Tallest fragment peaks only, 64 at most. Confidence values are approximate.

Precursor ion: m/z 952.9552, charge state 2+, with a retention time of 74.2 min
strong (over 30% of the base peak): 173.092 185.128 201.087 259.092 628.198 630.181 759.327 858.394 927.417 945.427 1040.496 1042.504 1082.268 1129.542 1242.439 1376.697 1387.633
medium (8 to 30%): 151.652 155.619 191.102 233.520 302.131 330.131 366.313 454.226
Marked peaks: y2 = 191.102; b6 = 759.327; b7 = 858.394; b8 = 945.427; b10 = 1129.542; b12 = 1387.633; y2-H2O = 173.092; b8-H2O = 927.417; b9-H2O = 1040.496; int(IA) = 185.128; int(AE) = 201.087; int(EE) = 259.092; int(DVS) = 302.131
Interpretation: LTYHEDVSIAEEIVDTA
Probability: 0.90
Modifications: none | Formula: C83H129N19O32 | Calculated monoisotopic mass: 1903.9051 Da | Matched intensity: 68% | Bonds covered: 6 of 16 | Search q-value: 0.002 | Source protein: Woronin body major protein (MMYC01_210420, A0A175VPL2) | Location: 165-181 | Termini: one end was not made by the enzyme | Residues whose order the peaks leave open: L1-D6, I9-A10, I13-D15, T16-A17

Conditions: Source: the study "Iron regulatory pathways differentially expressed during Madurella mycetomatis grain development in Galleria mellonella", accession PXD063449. The sample was obtained from Madurella mycetomatis. The proteins underwent trypsin digestion. Fragmentation was carried out by HCD, with Q Exactive as the instrument.